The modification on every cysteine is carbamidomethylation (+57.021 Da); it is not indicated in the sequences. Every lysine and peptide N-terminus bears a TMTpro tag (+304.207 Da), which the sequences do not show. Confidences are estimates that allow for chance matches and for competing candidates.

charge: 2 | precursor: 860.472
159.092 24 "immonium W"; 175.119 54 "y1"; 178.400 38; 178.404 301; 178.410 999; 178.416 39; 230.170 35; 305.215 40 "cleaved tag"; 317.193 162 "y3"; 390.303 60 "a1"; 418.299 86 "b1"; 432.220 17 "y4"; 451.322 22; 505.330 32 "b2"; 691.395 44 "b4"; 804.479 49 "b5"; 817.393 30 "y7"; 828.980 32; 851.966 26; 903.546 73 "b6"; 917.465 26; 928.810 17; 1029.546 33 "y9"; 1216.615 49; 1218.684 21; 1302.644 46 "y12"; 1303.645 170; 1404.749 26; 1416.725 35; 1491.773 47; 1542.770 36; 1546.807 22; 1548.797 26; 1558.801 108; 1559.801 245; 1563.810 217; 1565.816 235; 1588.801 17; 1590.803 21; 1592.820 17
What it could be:
  ISGELVWQADAAR - 0.99
Matched intensity: 21% | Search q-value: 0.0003 | Protein match: N-acetylglucosamine-6-phosphate deacetylase (AMDHD2, Q9Y303) | Location: 396-408 | Protein's organism: Homo sapiens

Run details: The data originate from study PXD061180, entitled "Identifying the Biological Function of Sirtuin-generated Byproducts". The origin of the sample is Homo sapiens. The sample: strain: HCT116; material: cell lysate; extract: soluble fraction after 48-58 °C heat gradient; multiplexed treatments: water control, O-acetyl-ADP-ribose, ADP-ribose, nicotinamide, NAD, AMP (1 mM each). Proteins were subjected to digestion with trypsin. The instrument was Orbitrap Fusion Lumos, and the fragmentation method was HCD.